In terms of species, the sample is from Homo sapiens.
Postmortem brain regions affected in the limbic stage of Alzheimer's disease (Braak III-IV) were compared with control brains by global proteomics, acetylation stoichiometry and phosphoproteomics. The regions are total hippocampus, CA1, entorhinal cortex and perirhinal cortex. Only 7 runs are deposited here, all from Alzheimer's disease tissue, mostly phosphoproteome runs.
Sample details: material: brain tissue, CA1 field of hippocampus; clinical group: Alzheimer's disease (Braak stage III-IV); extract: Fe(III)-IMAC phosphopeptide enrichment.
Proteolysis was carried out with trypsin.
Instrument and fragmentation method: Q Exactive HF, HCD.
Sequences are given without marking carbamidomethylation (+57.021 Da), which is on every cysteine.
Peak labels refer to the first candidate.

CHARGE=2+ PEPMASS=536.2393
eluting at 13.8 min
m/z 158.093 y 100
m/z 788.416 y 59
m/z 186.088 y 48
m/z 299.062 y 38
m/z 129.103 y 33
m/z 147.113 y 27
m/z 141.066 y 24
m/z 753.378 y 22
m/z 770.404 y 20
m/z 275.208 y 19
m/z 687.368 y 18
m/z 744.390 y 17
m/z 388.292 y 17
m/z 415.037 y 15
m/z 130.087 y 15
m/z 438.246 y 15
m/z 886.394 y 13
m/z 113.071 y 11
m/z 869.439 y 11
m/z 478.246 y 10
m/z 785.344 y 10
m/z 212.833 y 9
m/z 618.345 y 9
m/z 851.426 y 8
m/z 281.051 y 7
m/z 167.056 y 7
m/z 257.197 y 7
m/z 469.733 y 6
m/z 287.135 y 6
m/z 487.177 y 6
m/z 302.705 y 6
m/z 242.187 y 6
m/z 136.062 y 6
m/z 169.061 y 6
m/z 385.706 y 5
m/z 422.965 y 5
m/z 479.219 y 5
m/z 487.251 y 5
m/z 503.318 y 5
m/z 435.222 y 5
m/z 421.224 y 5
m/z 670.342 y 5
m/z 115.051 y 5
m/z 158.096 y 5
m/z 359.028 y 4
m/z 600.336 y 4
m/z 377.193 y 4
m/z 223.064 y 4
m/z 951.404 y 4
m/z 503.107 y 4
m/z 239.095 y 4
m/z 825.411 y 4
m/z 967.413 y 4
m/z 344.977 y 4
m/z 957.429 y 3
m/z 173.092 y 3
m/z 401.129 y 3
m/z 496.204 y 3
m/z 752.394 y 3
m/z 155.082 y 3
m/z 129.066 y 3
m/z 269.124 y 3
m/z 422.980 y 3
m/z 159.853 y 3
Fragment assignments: a2 158.093, y7-98 788.416, b2 186.088, y1-18 129.103, y1 147.113, y2 275.208, y6-98 687.368, y3 388.292, y1-17 130.087, y7 886.394, y6 785.344, y5 618.345, y2-18 257.197, b3 287.135, internal-IK 242.187, b2-17 169.061, y8(2+) 479.219, prec-98(2+) 487.251, y4 503.318, y5-18 600.336, y8 957.429, internal-AT 173.092, internal-AT-18 155.082, b3-18 269.124
Sequence: NATS[Phospho]DDIKK, very high
Chemical formula: C40H71N12O20P | Calculated mass: 1070.4645 Da | Matched intensity: 57% | Bond coverage: 8 of 8 | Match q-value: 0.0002 | Order taken from the database: none